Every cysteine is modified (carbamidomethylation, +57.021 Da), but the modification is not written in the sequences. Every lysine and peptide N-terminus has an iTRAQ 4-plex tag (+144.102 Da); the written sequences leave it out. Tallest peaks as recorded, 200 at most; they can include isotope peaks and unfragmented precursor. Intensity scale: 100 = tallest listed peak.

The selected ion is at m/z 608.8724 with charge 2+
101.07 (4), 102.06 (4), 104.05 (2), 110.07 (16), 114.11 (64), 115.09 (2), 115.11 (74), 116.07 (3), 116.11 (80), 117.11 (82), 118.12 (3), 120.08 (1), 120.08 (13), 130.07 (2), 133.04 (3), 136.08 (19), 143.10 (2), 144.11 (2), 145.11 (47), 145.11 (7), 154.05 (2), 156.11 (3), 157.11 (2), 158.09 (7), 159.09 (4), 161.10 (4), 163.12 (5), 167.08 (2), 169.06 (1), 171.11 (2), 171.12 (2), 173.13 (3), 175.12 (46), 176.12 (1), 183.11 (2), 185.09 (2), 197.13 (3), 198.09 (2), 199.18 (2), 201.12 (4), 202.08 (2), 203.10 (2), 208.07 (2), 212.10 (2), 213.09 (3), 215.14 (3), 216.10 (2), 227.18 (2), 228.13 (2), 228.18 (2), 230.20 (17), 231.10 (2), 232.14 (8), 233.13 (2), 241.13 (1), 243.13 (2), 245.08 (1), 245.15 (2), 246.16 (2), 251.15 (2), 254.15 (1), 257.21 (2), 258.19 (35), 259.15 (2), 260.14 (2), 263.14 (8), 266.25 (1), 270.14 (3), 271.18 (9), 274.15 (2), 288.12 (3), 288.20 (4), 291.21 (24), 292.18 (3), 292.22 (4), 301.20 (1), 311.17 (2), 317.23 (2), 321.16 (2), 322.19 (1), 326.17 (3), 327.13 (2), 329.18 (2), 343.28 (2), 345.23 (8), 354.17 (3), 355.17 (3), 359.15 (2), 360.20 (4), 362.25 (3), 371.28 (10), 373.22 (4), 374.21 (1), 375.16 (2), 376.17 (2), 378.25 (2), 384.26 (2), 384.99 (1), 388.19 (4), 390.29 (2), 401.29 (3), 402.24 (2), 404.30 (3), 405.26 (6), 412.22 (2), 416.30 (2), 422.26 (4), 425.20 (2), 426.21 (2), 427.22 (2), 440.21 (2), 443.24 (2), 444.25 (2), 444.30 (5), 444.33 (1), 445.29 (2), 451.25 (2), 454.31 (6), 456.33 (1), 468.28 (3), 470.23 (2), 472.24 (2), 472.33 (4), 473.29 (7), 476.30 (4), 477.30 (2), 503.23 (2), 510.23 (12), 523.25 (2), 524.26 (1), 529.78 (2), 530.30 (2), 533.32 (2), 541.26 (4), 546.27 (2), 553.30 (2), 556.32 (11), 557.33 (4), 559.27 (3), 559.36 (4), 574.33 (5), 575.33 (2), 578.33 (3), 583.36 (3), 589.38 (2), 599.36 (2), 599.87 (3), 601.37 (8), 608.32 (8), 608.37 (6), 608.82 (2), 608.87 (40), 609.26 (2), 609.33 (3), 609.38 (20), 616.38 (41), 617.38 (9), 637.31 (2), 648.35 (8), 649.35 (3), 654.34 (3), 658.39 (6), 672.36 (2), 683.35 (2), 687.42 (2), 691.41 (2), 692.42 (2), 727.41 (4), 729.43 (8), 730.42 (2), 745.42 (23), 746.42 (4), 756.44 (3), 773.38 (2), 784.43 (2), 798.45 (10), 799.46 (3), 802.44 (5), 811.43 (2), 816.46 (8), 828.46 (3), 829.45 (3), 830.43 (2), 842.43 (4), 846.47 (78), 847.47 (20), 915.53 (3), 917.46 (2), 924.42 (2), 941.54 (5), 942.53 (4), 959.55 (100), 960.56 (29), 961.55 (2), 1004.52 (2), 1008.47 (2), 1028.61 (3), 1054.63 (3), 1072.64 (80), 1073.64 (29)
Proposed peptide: IITEGASILR
Probability correct: 99%
PTMs: only the fixed ones
Precursor error: -0.5 ppm
Share of listed intensity explained: 62%
Backbone bonds with an ion: 9 of 9
Protein match: Protein phosphatase 3 catalytic subunit alpha (Ppp3ca, P63328)
Protein positions: 64-73
Protein's organism: Mus musculus
Peaks accounted for: immonium E 102.06, reporter 114.11, reporter 115.11, reporter 116.11, reporter 117.11, reporter iso1 118.12, intact tag 145.11, y1-H2O 157.11, y1-NH3 158.09, SI-CO internal 173.13, y1 175.12, y1 iso1 176.12, SI-H2O internal 183.11, IT-H2O internal 197.13, GAS-H2O internal 198.09, IL-CO internal 199.18, SI internal 201.12, TE-CO internal 203.10, TE-H2O internal 213.09, IT internal 215.14, GAS internal 216.10, IL internal 227.18, a1 230.20, TE internal 231.10, b1 258.19, y2-NH3 271.18, TEG internal 288.12, y2 288.20, GASI internal 329.18, a2 343.28, TEGA internal 359.15, b2 371.28, y3-NH3 384.26, y3 401.29, a3 444.33, b3-H2O 454.31, b3 472.33, y5 559.36, b4-H2O 583.36, y6-NH3 599.36, precursor-H2O++ 599.87, b4 601.37, precursor++ 608.87, y6 616.38, y6 iso1 617.38, b5 658.39, y7-H2O 727.41, b6 729.43, y7 745.42, y7 iso1 746.42, b7-H2O 798.45, b7-H2O iso1 799.46, b7 816.46, y8-H2O 828.46, y8 846.47, y8 iso1 847.47, y9-H2O 941.54, y9 959.55, y9 iso1 960.56, y9 iso2 961.55

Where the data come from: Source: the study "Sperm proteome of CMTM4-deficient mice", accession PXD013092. Sample from Mus musculus. The sample: material: sperm; itraq mix: Cmtm4 knockout and wild type. The protein sample was treated with trypsin for digestion. The instrument was Q Exactive.